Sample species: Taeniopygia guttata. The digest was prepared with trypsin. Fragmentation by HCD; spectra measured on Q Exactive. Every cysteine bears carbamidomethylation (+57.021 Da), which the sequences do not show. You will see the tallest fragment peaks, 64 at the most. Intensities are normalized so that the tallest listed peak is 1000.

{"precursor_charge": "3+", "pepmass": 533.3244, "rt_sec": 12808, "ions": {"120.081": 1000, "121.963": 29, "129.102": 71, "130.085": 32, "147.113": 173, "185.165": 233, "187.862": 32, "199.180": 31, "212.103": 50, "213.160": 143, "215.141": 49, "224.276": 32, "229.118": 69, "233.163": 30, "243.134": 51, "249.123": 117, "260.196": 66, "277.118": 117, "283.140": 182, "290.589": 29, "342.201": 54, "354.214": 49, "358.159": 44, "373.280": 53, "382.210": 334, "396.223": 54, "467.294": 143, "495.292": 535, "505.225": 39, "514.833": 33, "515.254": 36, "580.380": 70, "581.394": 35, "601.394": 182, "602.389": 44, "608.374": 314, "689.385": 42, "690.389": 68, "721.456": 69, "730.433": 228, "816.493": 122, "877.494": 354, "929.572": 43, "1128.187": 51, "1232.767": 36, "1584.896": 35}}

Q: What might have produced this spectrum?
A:
1) IPGGAVLIFEVELLK (prob. 0.99)

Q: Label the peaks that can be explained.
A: imm F 120.081, y1-H2O+ 129.102, y1-NH3+ 130.085, y1+ 147.113, int. VL-CO 185.165, int. PGG 212.103, int. VL 213.160, int. EV 229.118, int. EL 243.134, int. FE-CO 249.123, y2+ 260.196, int. FE 277.118, int. PGGA 283.140, int. VEL 342.201, int. EVE 358.159, y3+ 373.280, int. PGGAV 382.210, b5+ 396.223, a6+ 467.294, b6+ 495.292, int. FEVE 505.225, a7+ 580.380, y5+ 601.394, b7+ 608.374, b8+ 721.456, y6+ 730.433, y7+ 877.494